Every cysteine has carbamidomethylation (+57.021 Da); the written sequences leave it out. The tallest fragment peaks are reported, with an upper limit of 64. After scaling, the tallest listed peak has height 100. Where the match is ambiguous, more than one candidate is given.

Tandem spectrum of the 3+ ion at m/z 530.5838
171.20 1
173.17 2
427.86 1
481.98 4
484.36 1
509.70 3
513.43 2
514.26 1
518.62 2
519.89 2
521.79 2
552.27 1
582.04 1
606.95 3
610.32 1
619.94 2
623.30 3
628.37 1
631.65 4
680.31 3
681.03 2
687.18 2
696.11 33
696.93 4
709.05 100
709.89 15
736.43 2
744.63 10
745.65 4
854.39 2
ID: YAETYPELAEEFK
Reliability: 0.90
Elemental formula: C74H104N14O25; Error: -0.1 ppm; Matched intensity: 5%; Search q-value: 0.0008; Source protein: Transketolase (tkt, P66962); Protein positions: 317-329; Measured neutral mass: 1588.730 Da
Peak labels: 481.98 y_8++ | 623.30 y_5+ | 736.43 y_6+ | 854.39 b_7+

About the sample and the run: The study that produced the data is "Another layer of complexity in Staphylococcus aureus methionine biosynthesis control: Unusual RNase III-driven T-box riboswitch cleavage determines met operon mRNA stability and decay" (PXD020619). The analysed material came from Staphylococcus aureus subsp. aureus str. Newman. Recorded for this sample: strain: Newman; material: cells; medium: chemically defined medium without methionine; treatment: methionine addition after methionine deprivation; dose: 10 mM methionine. Digestion protease: trypsin. Fragment tolerance: 0.5 m/z.